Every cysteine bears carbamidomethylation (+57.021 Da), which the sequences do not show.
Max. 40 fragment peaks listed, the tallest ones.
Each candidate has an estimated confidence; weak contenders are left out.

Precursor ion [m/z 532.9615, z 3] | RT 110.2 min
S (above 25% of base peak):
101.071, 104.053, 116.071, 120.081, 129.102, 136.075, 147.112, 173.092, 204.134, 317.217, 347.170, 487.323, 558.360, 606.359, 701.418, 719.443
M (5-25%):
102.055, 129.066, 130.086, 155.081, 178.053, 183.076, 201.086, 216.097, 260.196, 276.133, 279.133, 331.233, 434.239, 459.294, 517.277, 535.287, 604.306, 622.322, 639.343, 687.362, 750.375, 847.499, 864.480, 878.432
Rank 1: KAYATSQQIFQAIK [0.99]
PTMs: none
Elemental formula: C73H117N19O21
Source protein: MICOS complex subunit Mic27 (Apool, Q78IK4)
Taxon: Mus musculus
Measured neutral mass: 1595.863 Da
Peak assignments:
101.071 → immonium Q
120.081 → immonium F
129.102 → y(1)-H2O
130.086 → y(1)-NH3
136.075 → immonium Y
147.112 → y(1)
155.081 → AT-H2O internal
173.092 → AT internal
216.097 → SQ internal
260.196 → y(2)
276.133 → FQ internal
331.233 → y(3)
347.170 → FQA internal
434.239 → b(4)
459.294 → y(4)
517.277 → b(5)-H2O
535.287 → b(5)
604.306 → b(6)-H2O
606.359 → y(5)
622.322 → b(6)
719.443 → y(6)
750.375 → b(7)
847.499 → y(7)
878.432 → b(8)

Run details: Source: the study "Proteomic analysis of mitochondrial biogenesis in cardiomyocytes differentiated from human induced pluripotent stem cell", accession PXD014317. Species in the dataset: Homo sapiens and Mus musculus. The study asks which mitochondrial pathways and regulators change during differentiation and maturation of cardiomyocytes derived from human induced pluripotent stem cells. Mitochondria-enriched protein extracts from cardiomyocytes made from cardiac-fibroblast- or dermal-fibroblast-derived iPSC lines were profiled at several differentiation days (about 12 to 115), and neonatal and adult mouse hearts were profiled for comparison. Digested with trypsin. Instrument for these spectra: Q Exactive.